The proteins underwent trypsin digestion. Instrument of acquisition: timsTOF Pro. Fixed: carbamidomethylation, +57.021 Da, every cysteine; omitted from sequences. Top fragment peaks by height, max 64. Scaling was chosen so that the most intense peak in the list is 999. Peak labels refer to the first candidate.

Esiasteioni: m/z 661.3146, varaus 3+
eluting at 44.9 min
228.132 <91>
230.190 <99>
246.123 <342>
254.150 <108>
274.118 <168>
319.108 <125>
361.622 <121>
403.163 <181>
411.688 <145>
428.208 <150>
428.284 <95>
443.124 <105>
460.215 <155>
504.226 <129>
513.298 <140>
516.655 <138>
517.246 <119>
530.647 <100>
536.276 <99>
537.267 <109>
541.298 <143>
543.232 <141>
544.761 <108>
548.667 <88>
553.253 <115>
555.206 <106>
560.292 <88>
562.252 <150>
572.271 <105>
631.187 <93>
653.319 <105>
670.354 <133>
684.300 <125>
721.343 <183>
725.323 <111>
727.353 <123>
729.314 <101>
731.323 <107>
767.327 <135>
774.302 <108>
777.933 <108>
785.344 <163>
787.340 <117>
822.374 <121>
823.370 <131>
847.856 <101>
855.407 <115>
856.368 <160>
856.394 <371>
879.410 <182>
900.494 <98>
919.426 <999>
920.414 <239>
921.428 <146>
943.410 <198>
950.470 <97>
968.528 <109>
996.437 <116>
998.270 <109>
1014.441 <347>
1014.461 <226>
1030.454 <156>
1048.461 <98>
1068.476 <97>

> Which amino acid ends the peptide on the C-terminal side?
It is lysine (K).

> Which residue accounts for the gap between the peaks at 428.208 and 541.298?
A difference of 113.090 is observed; it matches leucine or isoleucine (L/I), residue mass 113.084.

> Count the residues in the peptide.
A total of 19 residues.

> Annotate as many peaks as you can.
y5 (537.267) | y6 (684.300) | y7 (785.344) | y8 (856.394) | y9 (943.410) | y10 (1014.461) | y14++ (721.343) | b2 (228.132) | b4 (428.208) | b5 (541.298) | b8 (855.407) | y7-H2O (767.327) | y10-H2O (996.437) | a5 (513.298)

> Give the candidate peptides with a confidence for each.
#1 VQEAIQEGIASATM[Oxidation]FDGAK [high]

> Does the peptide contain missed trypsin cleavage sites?
No, none.

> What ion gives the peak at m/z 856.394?
m/z 856.394 is identified as y8, representing the last 8 residues (ATMFDGAK), charge 1+.